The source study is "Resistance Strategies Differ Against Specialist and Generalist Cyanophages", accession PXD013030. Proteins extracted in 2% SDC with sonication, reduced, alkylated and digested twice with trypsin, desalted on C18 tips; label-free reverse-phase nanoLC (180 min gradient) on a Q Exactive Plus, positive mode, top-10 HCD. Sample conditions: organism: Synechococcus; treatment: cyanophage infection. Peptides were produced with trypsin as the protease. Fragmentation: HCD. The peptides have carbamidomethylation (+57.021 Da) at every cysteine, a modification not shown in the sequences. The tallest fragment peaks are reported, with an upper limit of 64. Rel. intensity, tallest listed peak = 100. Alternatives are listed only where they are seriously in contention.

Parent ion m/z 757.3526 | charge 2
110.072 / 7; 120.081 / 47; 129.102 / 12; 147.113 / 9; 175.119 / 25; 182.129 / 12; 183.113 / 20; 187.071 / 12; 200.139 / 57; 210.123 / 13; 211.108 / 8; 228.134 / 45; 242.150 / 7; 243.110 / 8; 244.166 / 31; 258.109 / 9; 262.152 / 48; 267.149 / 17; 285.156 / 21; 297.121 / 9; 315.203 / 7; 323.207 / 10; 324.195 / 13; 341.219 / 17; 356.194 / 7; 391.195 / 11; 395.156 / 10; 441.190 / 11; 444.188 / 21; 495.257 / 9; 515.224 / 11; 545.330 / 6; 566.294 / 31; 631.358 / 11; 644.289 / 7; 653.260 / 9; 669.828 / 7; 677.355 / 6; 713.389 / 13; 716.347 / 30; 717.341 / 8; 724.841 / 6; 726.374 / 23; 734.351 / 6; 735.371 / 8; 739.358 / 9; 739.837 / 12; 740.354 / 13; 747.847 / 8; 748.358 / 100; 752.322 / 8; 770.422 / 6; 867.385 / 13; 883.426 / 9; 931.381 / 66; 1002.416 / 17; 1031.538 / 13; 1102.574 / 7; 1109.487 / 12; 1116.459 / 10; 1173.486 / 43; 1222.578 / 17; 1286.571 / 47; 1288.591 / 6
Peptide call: QVLGNAYVM(+31.99)DSER
Assignment confidence: 85%
Close rivals: -
Molecular formula: C62H100N18O24S
Precursor mass error: +1.8 ppm
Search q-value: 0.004
Ion assignments: 175.12 [y1], 200.14 [a2], 210.12 [b2-H2O], 211.11 [b2-NH3], 228.13 [b2], 243.11 [int. GNA], 285.16 [int. LGN], 323.21 [b3-H2O], 324.20 [b3-NH3], 341.22 [b3], 356.19 [int. LGNA], 391.20 [y3], 495.26 [b5-NH3], 566.29 [b6-NH3], 931.38 [y7], 1002.42 [y8], 1116.46 [y9], 1173.49 [y10], 1286.57 [y11]